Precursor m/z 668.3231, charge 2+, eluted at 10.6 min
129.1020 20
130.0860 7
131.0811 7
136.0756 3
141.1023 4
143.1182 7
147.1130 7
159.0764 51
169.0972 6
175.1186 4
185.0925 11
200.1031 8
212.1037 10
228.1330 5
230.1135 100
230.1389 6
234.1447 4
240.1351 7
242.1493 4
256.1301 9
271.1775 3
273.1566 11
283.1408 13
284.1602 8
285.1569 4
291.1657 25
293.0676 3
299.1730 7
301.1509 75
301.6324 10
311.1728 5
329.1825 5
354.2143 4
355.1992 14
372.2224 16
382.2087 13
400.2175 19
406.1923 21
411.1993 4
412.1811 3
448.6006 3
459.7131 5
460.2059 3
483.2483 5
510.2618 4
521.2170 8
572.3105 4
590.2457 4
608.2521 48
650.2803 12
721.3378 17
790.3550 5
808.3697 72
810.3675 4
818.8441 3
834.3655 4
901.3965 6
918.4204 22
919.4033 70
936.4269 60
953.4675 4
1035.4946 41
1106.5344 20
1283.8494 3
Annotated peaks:
147.1130	y_1 +K
234.1447	y_2 +S
291.1657	y_3 +G
406.1923	y_4 +D
521.2170	y_5 +D
608.2521	y_6 +S
721.3378	y_7 +I
808.3697	y_8 +S
936.4269	y_9 +Q
1035.4946	y_10 +V
1106.5344	y_11 +A
159.0764	b_2 +TG
230.1135	b_3 +A
301.1509	b_4 +A
400.2175	b_5 +V
129.1020	y_1-18
130.0860	y_1-17
273.1566	y_3-18
590.2457	y_6-18
790.3550	y_8-18
918.4204	y_9-18
919.4033	y_9-17
459.7131	y_9-18^2+
460.2059	y_9-17^2+
212.1037	b_3-18
283.1408	b_4-18
382.2087	b_5-18
510.2618	b_6-18
131.0811	a_2
372.2224	a_5
200.1031	int GAA
228.1330	int VQ
242.1493	int AAV
299.1730	int AVQ
311.1728	int QSI-18
329.1825	int QSI
Suggested sequence: TGAAVQSISDDGSK
Confidence: very strong, 99%
Mods: none; Precursor error: +0.2 ppm; Precursor neutral mass: 1334.632 Da

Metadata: Protease used: trypsin. Mass spectrometer: Q Exactive HF. Fragmentation method: HCD.